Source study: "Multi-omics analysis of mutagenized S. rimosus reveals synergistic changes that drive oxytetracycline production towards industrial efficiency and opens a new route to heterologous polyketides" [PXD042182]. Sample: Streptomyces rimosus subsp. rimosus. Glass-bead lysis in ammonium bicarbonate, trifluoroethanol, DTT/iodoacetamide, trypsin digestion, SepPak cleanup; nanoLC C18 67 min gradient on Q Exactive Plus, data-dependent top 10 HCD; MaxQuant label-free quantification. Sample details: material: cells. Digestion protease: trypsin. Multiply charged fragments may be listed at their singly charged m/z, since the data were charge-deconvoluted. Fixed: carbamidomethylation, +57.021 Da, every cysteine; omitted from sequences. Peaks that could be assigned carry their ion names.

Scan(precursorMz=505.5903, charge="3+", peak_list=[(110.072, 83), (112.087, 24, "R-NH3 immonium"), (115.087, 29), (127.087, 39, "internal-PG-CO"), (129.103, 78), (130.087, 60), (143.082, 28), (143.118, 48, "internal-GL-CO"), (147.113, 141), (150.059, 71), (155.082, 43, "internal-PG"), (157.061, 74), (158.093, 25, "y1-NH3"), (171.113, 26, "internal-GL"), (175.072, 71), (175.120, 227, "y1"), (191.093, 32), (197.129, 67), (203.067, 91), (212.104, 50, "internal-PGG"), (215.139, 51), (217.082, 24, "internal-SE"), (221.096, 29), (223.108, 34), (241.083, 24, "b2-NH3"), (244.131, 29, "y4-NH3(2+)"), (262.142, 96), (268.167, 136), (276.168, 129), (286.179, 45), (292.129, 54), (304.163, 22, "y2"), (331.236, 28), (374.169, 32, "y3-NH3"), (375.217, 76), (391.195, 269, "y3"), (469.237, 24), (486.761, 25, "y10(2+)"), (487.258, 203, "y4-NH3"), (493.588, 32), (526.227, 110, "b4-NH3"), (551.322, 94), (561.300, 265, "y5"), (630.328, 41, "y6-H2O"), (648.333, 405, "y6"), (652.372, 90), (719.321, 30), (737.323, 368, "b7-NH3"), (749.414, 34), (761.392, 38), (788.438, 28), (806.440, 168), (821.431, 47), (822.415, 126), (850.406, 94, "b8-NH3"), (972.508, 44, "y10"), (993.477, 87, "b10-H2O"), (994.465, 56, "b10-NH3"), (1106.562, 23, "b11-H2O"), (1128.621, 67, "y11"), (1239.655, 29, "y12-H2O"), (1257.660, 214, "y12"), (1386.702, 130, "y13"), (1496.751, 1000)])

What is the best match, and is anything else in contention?
QEERPGGLSGLSER, 99%